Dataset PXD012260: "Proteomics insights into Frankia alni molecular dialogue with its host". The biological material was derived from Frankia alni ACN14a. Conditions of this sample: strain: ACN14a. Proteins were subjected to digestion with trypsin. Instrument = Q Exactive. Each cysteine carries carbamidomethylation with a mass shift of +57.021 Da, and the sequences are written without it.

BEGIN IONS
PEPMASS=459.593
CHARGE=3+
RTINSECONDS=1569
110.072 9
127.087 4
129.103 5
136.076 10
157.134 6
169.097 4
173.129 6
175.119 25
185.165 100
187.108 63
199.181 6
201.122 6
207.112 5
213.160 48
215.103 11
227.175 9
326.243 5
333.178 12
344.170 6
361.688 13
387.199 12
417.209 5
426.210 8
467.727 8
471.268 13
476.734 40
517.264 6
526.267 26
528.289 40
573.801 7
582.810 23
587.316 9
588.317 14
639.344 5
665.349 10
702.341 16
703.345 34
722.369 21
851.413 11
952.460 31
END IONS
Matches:
1) VLLVTEGHGPAQR (prob. 99%)
Monoisotopic mass: 1375.7572 Da | Bonds covered: 9 of 12 | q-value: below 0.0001 | Source protein: Transcription-repair-coupling factor (mfd, Q0RCG4) | Protein's organism: Frankia alni | Measured neutral mass: 1375.757 Da | Order not shown by the fragments: V1-L2, P10-Q12
Identified fragments: 110.072 -> immonium H | 169.097 -> internal-PA | 173.129 -> internal-VT-CO | 175.119 -> y1 | 185.165 -> a2 | 199.181 -> internal-LL-CO | 201.122 -> internal-VT | 213.160 -> b2 | 227.175 -> internal-LL | 326.243 -> b3 | 333.178 -> y6(2+) | 361.688 -> y7(2+) | 417.209 -> y8-H2O(2+) | 426.210 -> y8(2+) | 467.727 -> y9-H2O(2+) | 471.268 -> y4 | 476.734 -> y9(2+) | 517.264 -> y10-H2O(2+) | 526.267 -> y10(2+) | 528.289 -> y5 | 573.801 -> y11-H2O(2+) | 582.810 -> y11(2+) | 665.349 -> y6 | 722.369 -> y7 | 851.413 -> y8 | 952.460 -> y9